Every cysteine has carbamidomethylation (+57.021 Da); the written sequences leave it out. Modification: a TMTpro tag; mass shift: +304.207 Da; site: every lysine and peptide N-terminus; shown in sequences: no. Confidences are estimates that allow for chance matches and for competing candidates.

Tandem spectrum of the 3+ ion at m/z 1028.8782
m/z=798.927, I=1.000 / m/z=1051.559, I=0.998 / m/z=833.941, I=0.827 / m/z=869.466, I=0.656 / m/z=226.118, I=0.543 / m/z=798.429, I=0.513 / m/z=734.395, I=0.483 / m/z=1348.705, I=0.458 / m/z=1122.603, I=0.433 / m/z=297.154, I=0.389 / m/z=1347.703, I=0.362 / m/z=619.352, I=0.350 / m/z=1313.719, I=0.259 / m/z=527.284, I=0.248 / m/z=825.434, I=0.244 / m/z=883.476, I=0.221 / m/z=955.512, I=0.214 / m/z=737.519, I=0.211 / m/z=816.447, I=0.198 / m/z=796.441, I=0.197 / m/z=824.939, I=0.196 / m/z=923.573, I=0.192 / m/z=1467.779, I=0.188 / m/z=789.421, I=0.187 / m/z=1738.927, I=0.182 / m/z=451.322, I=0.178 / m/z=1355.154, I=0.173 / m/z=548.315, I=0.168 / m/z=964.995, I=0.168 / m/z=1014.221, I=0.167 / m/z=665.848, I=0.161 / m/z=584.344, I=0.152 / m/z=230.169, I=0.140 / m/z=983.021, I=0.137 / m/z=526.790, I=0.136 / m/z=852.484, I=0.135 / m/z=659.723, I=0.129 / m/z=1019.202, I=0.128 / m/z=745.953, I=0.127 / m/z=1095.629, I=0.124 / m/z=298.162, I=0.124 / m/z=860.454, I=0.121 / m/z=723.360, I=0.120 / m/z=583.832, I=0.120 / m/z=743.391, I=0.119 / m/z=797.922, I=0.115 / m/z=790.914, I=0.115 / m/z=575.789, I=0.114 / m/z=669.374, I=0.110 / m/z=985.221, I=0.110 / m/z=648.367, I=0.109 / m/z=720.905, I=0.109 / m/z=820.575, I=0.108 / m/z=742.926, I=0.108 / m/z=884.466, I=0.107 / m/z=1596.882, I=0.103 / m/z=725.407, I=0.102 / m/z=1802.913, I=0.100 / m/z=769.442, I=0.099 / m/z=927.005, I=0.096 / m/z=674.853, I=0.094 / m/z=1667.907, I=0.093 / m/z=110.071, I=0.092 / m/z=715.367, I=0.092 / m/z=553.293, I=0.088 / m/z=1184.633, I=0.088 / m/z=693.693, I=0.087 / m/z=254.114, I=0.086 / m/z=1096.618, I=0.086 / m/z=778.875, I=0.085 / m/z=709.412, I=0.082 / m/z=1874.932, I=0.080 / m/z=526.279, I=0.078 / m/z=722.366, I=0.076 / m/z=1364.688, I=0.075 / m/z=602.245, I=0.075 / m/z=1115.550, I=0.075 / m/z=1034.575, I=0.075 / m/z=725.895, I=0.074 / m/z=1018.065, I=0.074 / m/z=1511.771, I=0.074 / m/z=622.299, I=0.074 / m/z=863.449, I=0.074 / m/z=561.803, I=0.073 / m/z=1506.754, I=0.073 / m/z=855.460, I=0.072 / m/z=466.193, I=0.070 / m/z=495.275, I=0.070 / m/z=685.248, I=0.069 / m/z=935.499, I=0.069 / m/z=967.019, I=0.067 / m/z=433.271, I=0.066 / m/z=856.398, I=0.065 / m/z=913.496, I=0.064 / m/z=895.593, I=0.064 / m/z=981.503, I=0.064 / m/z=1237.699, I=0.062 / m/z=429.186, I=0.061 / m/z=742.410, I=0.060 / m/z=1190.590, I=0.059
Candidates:
* KGEGDAATEQAAPQAPASSEEK [99%]
Modifications: only the fixed ones; Matched intensity: 53%; Bond coverage: 15 of 21; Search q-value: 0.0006; Protein: Neuromodulin (GAP43, P17677); Neutral mass: 3083.613 Da; Order taken from the database: G2-E3, G4-D5, T8-E9, P13-Q14, P16-A17
Labelled peaks:
1051.559: y7
833.941: b11^2+
869.466: b12^2+
226.118: int(PQ)
798.429: b10^2+
734.395: b9^2+
1348.705: y10 iso1
1122.603: y8
297.154: int(APQ)
1347.703: y10
619.352: b7^2+
825.434: b11-17^2+
883.476: y5
737.519: b1
796.441: y4
824.939: b11-18^2+
923.573: b3
1467.779: b9
789.421: b10-18^2+
451.322: y1
548.315: b5^2+
665.848: y10-17^2+
1095.629: b5
860.454: b12-18^2+
583.832: b6^2+
725.407: b9-18^2+
553.293: y8-17^2+
709.412: y3
526.279: y7^2+
725.895: b9-17^2+
561.803: y8^2+
895.593: a3
1237.699: b7

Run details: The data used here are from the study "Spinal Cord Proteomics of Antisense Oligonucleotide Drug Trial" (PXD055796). The sample under study is from Homo sapiens. The proteins had been digested by trypsin. The fragmentation method was HCD, and the measurements were made on Orbitrap Astral.